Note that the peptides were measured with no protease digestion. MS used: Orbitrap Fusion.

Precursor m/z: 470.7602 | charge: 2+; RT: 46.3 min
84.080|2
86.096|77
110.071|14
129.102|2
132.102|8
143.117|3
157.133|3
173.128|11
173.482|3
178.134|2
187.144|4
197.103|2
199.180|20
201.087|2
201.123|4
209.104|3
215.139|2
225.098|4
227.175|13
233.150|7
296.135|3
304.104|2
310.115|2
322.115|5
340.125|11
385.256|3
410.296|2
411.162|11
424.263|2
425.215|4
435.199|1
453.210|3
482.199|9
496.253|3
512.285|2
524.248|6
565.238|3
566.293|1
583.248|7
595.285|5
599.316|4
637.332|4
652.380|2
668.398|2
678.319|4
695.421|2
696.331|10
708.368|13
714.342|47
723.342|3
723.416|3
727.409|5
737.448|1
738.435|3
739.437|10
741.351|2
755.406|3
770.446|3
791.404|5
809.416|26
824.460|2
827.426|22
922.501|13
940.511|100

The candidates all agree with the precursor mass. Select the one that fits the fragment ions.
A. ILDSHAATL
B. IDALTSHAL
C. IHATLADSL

The peptide is ILDSHAATL (A).

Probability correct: 0.99
Annotated peaks: y1 132.102; y2 233.150; y5 512.285; y6 599.316; y7 714.342; y8 827.426; b2 227.175; b5 566.293; b6 637.332; b7 708.368; b8 809.416; y2-H2O 215.139; y7-H2O 696.331; b8-H2O 791.404; a2 199.180; precursor 940.511; internal SH-CO 197.103; internal HA 209.104; internal SH 225.098; internal SHA 296.135; internal DSH-H2O 322.115; internal DSH 340.125; internal DSHA 411.162; internal LDSH 453.210; Imm-L/I 86.096; Imm-H 110.071